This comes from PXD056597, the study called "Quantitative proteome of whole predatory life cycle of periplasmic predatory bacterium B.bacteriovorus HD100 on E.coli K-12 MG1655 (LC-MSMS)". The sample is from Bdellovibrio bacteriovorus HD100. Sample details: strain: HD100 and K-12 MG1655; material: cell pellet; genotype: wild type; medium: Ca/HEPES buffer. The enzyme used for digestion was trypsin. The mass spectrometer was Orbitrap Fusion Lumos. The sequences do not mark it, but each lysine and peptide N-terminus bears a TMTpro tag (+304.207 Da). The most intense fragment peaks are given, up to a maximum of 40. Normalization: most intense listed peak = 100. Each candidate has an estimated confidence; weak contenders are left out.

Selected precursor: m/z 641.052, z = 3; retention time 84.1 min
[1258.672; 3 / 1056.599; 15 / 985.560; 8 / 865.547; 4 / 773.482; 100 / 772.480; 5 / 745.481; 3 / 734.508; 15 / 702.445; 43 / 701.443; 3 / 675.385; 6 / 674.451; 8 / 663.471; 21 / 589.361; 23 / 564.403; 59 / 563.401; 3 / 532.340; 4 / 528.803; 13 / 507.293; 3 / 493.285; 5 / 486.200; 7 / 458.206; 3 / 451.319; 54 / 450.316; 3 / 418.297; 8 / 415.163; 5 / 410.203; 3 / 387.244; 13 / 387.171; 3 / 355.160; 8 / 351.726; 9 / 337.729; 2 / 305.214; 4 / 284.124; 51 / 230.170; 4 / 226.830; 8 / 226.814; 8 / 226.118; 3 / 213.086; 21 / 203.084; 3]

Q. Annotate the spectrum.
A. 203.084: internal AM, 213.086: internal PD, 284.124: internal APD, 305.214: whole tag, 355.160: internal APDA, 415.163: internal PDAM, 418.297: b1, 451.319: y1, 486.200: internal PDAMA, 532.340: b2, 564.403: y2, 589.361: b3, 663.471: y3, 674.451: a4, 702.445: b4, 734.508: y4, 773.482: b5, 865.547: y5, 985.560: b7, 1056.599: b8, 1258.672: b10

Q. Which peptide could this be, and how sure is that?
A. INGIAPDAMAVLK, probability 99%

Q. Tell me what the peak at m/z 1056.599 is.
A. m/z 1056.599 is b8: the first 8 residues (INGIAPDA), charge 1+.

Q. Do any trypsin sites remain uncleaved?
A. There are none.

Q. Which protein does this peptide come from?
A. Probable transcriptional regulatory protein zraR (Bd3360, Q6MI19), residues 336 to 348.